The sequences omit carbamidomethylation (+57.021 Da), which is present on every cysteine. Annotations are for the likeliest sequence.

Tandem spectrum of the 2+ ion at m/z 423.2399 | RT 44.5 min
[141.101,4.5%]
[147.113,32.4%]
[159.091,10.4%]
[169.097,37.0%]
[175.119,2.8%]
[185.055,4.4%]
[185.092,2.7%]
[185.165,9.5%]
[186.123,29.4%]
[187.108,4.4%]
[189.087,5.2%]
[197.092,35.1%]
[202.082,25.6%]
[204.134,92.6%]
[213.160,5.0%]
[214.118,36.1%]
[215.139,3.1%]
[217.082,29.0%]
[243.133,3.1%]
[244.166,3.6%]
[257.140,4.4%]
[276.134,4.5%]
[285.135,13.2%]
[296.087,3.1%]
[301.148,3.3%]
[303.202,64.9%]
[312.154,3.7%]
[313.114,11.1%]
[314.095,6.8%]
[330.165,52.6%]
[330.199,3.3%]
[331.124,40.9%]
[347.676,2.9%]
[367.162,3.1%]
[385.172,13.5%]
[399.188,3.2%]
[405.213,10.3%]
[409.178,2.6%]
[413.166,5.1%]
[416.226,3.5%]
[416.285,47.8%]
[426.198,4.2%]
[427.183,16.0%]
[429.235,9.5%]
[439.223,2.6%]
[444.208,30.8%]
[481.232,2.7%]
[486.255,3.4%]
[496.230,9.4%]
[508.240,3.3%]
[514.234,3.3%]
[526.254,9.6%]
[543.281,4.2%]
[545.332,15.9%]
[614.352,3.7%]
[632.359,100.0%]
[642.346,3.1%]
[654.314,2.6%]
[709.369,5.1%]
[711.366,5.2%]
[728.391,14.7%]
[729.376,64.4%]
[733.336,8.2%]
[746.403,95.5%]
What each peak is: y(1) +K = 147.113 | y(2) +G = 204.134 | y(3) +V = 303.202 | y(4) +L = 416.285 | y(5) +E = 545.332 | y(6) +S = 632.359 | y(7) +N = 746.403 | b(2) +VN = 214.118 | b(3) +S = 301.148 | b(5) +EL = 543.281 | b(6) +V = 642.346 | y(2)-NH3 = 187.108 | y(6)-H2O = 614.352 | y(7)-H2O = 728.391 | y(7)-NH3 = 729.376 | b(2)-NH3 = 197.092 | b(4)-NH3 = 413.166 | b(5)-NH3 = 526.254 | a(2) = 186.123 | internal-LV-CO = 185.165 | internal-SE-CO = 189.087 | internal-NS = 202.082 | internal-LV = 213.160 | internal-EL-CO = 215.139 | internal-SE = 217.082 | internal-EL = 243.133 | internal-SEL-H2O = 312.154 | internal-NSE-H2O = 313.114 | internal-SEL = 330.165 | internal-NSE = 331.124 | internal-SELV = 429.235 | internal-NSEL = 444.208
Sequence: VNSELVGK
Reliability: 99%
Modified residues: none | Chemical formula: C36H64N10O13 | Calculated mass: 844.4654 Da | Error: -0.2 ppm | Intensity explained: 81% | Cleavages seen: 7 of 7 | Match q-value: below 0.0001 | Taxon: Bdellovibrio bacteriovorus | Order not fixed by the main ion series: none

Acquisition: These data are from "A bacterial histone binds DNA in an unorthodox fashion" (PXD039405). The sample: organism: Bdellovibrio bacteriovorus; material: cells; extract: whole cell extract; method: Q Exactive, HCD, 120 min gradient. Digestion protease: trypsin. The data were collected using HCD fragmentation.